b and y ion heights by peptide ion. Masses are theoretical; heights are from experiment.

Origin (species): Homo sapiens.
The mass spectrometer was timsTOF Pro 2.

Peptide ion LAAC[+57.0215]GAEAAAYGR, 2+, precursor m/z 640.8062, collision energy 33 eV
466.241 60% <y4>
537.278 58% <y5>
608.315 50% <y6>
737.358 25% <y7>
808.395 25% <y8>
815.372 30% <b9>
865.416 100% <y9>
1025.447 100% <y10>

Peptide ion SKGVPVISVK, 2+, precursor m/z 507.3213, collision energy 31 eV
216.134 8% <b2>
246.181 14% <y2>
273.156 39% <b3>
333.213 13% <y3>
372.224 23% <b4>
446.297 13% <y4>
545.366 9% <y5>
568.345 18% <b6>
642.419 100% <y6>
741.487 4% <y7>
768.461 4% <b8>
798.508 24% <y8>

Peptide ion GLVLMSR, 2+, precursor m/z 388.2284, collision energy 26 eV
262.151 4% <y2>
270.181 11% <b3>
393.191 53% <y3>
506.276 100% <y4>
605.344 56% <y5>

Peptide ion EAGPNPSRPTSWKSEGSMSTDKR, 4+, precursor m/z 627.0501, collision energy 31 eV
258.108 21% <b3>
303.214 98% <y2>
412.700 43% <y7++>
418.241 75% <y3>
441.211 74% <y8++>
519.289 19% <y4>
549.248 79% <y10++>
606.321 45% <y5>
737.361 19% <y6>
749.851 85% <y13++>
812.889 58% <b15++>
824.393 43% <y7>
881.415 43% <y8>
993.952 57% <b19++>
1010.457 53% <y9>
1018.995 79% <y18++>
1097.489 100% <y10>

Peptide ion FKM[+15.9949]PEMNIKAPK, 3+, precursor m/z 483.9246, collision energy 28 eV
244.166 61% <y2>
276.171 71% <b2>
315.203 52% <y3>
423.206 16% <b3>
443.298 92% <y4>
520.259 71% <b4>
587.802 44% <y10++>
649.301 100% <b5>
670.425 71% <y6>
780.342 16% <b6>
801.465 45% <y7>
930.508 18% <y8>
1007.469 42% <b8>
1027.560 39% <y9>

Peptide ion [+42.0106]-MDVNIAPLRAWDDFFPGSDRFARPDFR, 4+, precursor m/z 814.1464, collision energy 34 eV
322.187 50% <y2>
388.154 48% <b3>
502.197 49% <b4>
532.791 100% <y8++>
690.368 27% <y5>

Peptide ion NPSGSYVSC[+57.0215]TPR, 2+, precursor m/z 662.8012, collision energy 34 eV
299.135 79% <b3>
373.219 19% <y3>
533.250 21% <y4>
620.282 62% <y5>
719.350 100% <y6>
882.414 23% <y7>
969.446 23% <y8>
1026.467 50% <y9>
1113.499 42% <y10>

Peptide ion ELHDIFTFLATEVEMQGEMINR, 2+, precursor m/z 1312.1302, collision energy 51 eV
289.162 100% <y2>
495.220 17% <b4>
608.304 35% <b5>
719.350 48% <y6>
755.372 18% <b6>
1107.492 55% <y9>
1116.572 55% <b9>
1620.772 37% <y14>

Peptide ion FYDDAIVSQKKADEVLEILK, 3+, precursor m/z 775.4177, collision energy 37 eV
260.197 67% <y2>
311.139 11% <b2>
373.281 15% <y3>
426.166 71% <b3>
479.776 17% <y8++>
502.324 26% <y4>
541.193 28% <b4>
579.342 24% <y10++>
612.230 55% <b5>
615.408 28% <y5>
643.390 93% <y11++>
648.335 31% <b11++>
707.419 28% <y12++>
714.476 14% <y6>
725.314 31% <b6>
750.935 46% <y13++>
800.469 95% <y14++>
805.888 29% <b14++>
824.383 25% <b7>
843.519 41% <y7>
855.423 70% <b15++>
857.011 75% <y15++>
892.530 28% <y16++>
911.965 13% <b16++>
950.044 43% <y17++>
958.546 25% <y8>
1007.557 100% <y18++>
1029.583 61% <y9>
1033.028 40% <b18++>
1039.473 38% <b9>
1089.089 66% <y19++>
1089.570 57% <b19++>
1157.678 63% <y10>
1285.773 11% <y11>
1500.863 29% <y13>
1599.932 11% <y14>

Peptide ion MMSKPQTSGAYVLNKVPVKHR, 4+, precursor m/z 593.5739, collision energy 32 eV
318.701 43% <y5++>
350.120 10% <b3>
440.273 10% <y3>
510.236 59% <b10++>
539.341 10% <y4>
595.380 9% <y10++>
636.394 100% <y5>
676.912 10% <y11++>
735.462 64% <y6>
784.457 11% <y14++>
804.374 20% <b7>
899.010 21% <y16++>
947.536 19% <y17++>
977.600 9% <y8>
1090.684 25% <y9>
1182.528 28% <b11>
1189.753 38% <y10>

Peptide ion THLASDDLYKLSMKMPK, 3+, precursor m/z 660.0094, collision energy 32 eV
352.198 79% <b3>
370.664 87% <b7++>
481.780 95% <y8++>
503.301 20% <y4>
629.327 48% <b11++>
677.367 38% <y11++>
721.374 71% <y6>
740.321 48% <b7>
778.397 85% <y13++>
813.915 100% <y14++>
853.405 16% <b8>
1016.468 54% <b9>